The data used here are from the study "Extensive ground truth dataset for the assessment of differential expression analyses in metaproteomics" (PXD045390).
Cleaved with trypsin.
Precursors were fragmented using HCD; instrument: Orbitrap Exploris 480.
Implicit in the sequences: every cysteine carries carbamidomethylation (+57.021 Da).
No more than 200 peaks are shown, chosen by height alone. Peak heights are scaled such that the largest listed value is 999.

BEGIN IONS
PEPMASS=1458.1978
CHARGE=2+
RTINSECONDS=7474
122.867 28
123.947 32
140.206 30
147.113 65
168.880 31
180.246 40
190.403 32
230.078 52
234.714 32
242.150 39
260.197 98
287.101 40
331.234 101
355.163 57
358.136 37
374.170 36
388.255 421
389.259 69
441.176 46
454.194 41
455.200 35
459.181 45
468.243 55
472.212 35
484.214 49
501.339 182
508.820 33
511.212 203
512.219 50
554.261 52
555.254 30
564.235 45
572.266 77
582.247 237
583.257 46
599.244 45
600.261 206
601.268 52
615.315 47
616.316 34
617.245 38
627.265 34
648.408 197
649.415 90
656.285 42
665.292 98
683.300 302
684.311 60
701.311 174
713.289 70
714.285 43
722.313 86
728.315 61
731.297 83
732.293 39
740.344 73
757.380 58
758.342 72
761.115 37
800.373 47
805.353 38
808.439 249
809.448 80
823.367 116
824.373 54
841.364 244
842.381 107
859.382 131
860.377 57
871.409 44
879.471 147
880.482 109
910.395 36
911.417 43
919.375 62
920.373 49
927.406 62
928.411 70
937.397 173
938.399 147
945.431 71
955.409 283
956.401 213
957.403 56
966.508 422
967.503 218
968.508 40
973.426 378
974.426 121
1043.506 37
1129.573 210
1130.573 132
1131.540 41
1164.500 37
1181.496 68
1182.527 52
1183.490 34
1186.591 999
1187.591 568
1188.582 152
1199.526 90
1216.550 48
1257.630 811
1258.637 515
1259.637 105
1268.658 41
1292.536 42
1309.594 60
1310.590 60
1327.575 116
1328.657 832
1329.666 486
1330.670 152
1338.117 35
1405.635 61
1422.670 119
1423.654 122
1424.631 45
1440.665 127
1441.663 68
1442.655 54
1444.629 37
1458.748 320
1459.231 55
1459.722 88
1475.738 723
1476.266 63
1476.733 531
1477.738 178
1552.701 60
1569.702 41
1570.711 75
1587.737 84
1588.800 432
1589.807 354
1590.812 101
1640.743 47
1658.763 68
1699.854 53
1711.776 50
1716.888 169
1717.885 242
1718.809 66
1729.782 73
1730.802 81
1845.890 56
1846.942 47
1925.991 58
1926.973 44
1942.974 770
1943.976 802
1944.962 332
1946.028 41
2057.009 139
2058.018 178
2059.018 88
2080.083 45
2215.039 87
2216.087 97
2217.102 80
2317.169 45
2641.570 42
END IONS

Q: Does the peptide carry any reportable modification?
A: Modifications to report: none.

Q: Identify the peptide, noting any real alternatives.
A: ELGGDGATGTNPEQLFAAGYSACFLGALK, probability 0.99

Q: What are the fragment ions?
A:
  1186.591 y11
  1328.657 y13
  1257.630 y12
  1943.976 y18 isotope
  1942.974 y18
  1475.738 y14
  1187.591 y11 isotope
  1476.733 y14 isotope
  1258.637 y12 isotope
  1329.666 y13 isotope
  1588.800 y15
  966.508 y9
  388.255 y4
  973.426 b11
  1589.807 y15 isotope
  683.300 b8-H2O
  955.409 b11-H2O
  808.439 y7
  841.364 b10-H2O
  1717.885 y16 isotope
  582.247 b7-H2O
  967.503 y9 isotope
  1129.573 y10
  600.261 b7
  511.212 b6-H2O
  648.408 y6
  501.339 y5
  1477.738 y14 2nd isotope
  2058.018 y19 isotope
  701.311 b8
  1716.888 y16
  1330.670 y13 2nd isotope
  879.471 y8
  2057.009 y19
  1130.573 y10 isotope
  859.382 b10
  1440.665 b15
  974.426 b11 isotope
  1327.575 b14
  880.482 y8 isotope
  1259.637 y12 2nd isotope
  1590.812 y15 2nd isotope
  331.234 y3
  260.197 y2
  649.415 y6 isotope
  1199.526 b13
  2059.018 y19 2nd isotope
  1587.737 b16
  809.448 y7 isotope
  572.266 a7
  1570.711 b16-NH3
  1729.782 b18
  758.342 b9
  945.431 a11
  389.259 y4 isotope
  1658.763 b17
  1181.496 b13-H2O
  1441.663 b15 isotope
  147.113 y1
  355.163 int. PEQ
  468.243 int. PEQL
  1442.655 b15 2nd isotope
  1699.854 y16-NH3
  230.078 int. GGD
  601.268 b7 isotope
  1711.776 b18-H2O
  512.219 b6-H2O isotope
  1640.743 b17-H2O
  615.315 int. PEQLF
  1569.702 b16-H2O
  454.194 b5-H2O
  287.101 int. GGDG
  968.508 y9 2nd isotope
  242.150 int. QL
  374.170 int. TGTN
  616.316 int. PEQLF isotope

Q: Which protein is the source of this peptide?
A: OsmC-like organic hydroperoxide resistance protein (RL1302, Q1MJR1, Rhizobium johnstonii), residues 35 to 63; the same sequence is also encoded elsewhere (other genes: 7).